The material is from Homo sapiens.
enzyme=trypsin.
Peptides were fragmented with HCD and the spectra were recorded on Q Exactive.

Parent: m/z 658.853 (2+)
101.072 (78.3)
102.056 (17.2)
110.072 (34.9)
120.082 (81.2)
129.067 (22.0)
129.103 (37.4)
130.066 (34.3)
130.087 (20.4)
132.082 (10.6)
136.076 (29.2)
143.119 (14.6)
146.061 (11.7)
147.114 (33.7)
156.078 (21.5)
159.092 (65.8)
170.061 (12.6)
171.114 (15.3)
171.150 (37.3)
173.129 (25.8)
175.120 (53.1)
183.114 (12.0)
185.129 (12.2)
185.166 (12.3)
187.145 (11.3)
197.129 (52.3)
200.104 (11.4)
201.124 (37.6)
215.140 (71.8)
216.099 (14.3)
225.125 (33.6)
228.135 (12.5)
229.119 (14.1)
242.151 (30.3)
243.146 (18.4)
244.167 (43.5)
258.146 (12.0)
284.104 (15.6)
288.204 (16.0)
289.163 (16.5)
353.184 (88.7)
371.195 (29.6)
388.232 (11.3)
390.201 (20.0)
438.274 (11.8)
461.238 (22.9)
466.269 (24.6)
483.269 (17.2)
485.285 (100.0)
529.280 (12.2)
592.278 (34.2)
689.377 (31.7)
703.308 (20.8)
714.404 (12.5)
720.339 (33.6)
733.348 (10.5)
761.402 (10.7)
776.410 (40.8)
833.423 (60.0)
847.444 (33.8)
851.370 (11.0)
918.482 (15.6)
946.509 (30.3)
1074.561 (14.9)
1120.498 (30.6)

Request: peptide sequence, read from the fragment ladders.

The neutral mass of the precursor (m/z 658.853, 2+) is 1315.691 Da.

Start at 19.018 (water plus a proton) and follow the y series from the C-terminus:
y1 147.114: +128.096 = K
y3 390.201: +243.087 = tentatively D + Q, or E + N, or G + W, order unknown
y4 461.238: +71.037 = A
y5 592.278: +131.040 = M
y6 720.339: +128.061 = Q
y7 833.423: +113.084 = L/I
y8 946.509: +113.086 = L/I
y9 1074.561: +128.052 = Q
Delta mass, final y ion to intact peptide (MH+): 242.14 = tentatively E + L/I, or K + N, order unknown

That gives (242.14 Da)QLLQMA(243.087 Da)K; these steps do not settle the rest. I and L are not distinguished.

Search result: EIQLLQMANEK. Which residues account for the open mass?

Gap 242.14 -> EI (242.127)
Gap 243.087 -> NE (243.086)
Total: 1315.681 Da calculated, 1315.691 Da from the precursor.

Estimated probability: 99%
Peak annotations: immonium Q 101.072, a1+ 102.056, y1-H2O+ 129.103, y1-NH3+ 130.087, y1+ 147.114, a2+ 215.140, b2-H2O+ 225.125, y2-H2O+ 258.146, b3-H2O+ 353.184, b3+ 371.195, y3+ 390.201, y4+ 461.238, b4-H2O+ 466.269, y5+ 592.278, y6-NH3+ 703.308, y6+ 720.339, y7+ 833.423, y8+ 946.509, y9+ 1074.561